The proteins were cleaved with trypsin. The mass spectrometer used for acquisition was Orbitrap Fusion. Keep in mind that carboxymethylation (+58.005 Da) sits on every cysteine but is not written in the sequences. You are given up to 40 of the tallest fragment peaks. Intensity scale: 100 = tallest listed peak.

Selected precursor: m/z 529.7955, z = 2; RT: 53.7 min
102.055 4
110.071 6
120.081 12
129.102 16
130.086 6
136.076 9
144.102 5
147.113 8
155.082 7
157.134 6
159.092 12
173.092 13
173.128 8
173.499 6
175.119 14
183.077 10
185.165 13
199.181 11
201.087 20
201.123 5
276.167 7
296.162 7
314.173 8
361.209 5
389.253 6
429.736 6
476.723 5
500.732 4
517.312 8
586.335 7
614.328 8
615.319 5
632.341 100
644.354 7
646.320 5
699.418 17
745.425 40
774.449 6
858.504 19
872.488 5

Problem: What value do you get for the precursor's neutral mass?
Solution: From (m/z − 1.00728) × 2 we get 1057.576 Da.

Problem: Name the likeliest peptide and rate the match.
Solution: EALIS[+27.9949]QLTR
Estimated probability: 0.90
Alternatives: none

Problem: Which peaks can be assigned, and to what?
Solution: a1 (102.055), a2 (173.092), y1 (175.119), b2-H2O (183.077), b2 (201.087), y2 (276.167), b3-H2O (296.162), b3 (314.173), y3 (389.253), y4 (517.312), y5-H2O (614.328), y5-NH3 (615.319), y5 (632.341), y6 (745.425), y7 (858.504)

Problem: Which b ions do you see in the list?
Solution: b2 and b3.

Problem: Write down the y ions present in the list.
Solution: y1, y2, y3, y4, y5, y6 and y7.

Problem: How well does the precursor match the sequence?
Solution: A theoretical m/z of 529.7957 puts the error at -0.3 ppm.

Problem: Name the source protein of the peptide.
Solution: Myosin-7 (MYH7, P79293), residues 1295 to 1303; it is shared, with other genes numbering 22.